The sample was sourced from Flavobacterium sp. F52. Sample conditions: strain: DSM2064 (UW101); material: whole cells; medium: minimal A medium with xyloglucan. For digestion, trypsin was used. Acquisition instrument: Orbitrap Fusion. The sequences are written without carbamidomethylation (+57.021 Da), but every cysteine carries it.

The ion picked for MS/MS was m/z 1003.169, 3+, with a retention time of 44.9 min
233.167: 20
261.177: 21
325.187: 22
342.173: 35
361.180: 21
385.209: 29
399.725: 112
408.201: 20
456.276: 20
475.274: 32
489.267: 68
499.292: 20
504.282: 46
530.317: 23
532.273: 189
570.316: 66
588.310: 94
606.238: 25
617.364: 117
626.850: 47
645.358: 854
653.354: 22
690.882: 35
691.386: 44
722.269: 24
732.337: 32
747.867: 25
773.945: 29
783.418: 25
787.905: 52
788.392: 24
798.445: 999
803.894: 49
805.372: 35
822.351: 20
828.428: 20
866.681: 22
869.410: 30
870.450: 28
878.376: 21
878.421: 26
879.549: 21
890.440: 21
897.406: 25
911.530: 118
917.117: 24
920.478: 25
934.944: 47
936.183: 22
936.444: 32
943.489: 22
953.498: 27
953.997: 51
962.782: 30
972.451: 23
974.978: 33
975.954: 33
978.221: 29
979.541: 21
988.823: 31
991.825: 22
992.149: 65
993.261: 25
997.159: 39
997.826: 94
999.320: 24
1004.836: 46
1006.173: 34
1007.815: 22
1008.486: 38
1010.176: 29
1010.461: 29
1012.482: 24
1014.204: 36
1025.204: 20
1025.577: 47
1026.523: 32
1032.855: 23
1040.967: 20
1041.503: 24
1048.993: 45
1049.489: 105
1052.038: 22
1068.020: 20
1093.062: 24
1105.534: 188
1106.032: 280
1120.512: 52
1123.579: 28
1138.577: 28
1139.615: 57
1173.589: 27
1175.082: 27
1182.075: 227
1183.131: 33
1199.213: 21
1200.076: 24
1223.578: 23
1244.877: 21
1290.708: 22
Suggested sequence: IFIDGVPMDNFGSSFQINNIPINLADR, fairly high
Formula: C135H207N35O41S
Explained intensity: 53%
Residues whose order the peaks leave open: I1-D4, G5-V6, P7-M8, D9-N10, F11-F15, P21-I22, N23-L24, A25-R27
Peaks accounted for:
- 233.167: a2
- 325.187: int(NIP)
- 361.180: y3
- 385.209: int(IDGV)
- 399.725: y7++
- 456.276: y8++
- 489.267: b4
- 504.282: y9-H2O++
- 570.316: y10++
- 588.310: y5
- 617.364: a6
- 626.850: y11++
- 645.358: b6
- 690.882: y12++
- 691.386: y12++ M+1
- 798.445: y7
- 911.530: y8
- 953.498: y17++
- 953.997: y17++ M+1
- 997.159: p-H2O+++
- 1025.577: y9
- 1068.020: y19++
- 1139.615: y10
- 1182.075: y21++